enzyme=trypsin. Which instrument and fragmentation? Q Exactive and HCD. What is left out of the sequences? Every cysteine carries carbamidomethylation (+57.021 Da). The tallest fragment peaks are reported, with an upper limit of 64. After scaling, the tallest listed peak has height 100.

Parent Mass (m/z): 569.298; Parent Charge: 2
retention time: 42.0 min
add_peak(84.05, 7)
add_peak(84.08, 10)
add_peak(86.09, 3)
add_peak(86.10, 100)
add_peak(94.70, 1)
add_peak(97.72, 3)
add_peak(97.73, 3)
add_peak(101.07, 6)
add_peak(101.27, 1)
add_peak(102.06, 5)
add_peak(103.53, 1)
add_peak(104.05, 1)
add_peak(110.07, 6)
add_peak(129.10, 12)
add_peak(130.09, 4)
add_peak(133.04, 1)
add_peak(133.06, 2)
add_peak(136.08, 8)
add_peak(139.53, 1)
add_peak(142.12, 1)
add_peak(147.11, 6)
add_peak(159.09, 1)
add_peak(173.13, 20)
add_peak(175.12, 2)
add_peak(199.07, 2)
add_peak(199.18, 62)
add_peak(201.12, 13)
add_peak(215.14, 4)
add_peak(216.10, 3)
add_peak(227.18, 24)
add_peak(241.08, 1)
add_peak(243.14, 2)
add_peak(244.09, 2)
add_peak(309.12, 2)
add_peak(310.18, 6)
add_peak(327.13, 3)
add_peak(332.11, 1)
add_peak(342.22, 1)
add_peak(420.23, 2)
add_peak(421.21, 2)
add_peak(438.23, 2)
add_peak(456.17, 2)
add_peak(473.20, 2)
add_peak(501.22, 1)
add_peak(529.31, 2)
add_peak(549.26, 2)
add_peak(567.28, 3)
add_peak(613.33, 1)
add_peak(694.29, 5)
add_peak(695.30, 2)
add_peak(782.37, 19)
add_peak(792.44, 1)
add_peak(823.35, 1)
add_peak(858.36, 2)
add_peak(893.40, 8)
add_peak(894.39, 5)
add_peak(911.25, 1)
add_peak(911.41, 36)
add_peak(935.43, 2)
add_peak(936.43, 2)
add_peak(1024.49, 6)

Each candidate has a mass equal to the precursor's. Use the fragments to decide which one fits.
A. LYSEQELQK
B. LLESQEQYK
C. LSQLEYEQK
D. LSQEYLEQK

The answer is B. Ion matches (b and y): 2 for A, 8 for B, 4 for C and 3 for D.

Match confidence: 99%
Peak labels: Imm-E-H2O (84.05), Imm-K-NH3 (84.08), Imm-L/I (86.10), Imm-Q (101.07), Imm-E (102.06), y1-H2O (129.10), y1-NH3 (130.09), Imm-Y (136.08), y1 (147.11), a2 (199.18), int(LE-CO) (215.14), int(SQ) (216.10), b2 (227.18), int(LE) (243.14), y2 (310.18), y3-H2O (420.23), y3-NH3 (421.21), y3 (438.23), int(SQEQ) (473.20), y4-H2O (549.26), y4 (567.28), y6 (782.37), y7-H2O (893.40), y7-NH3 (894.39), y7 (911.41), y8 (1024.49)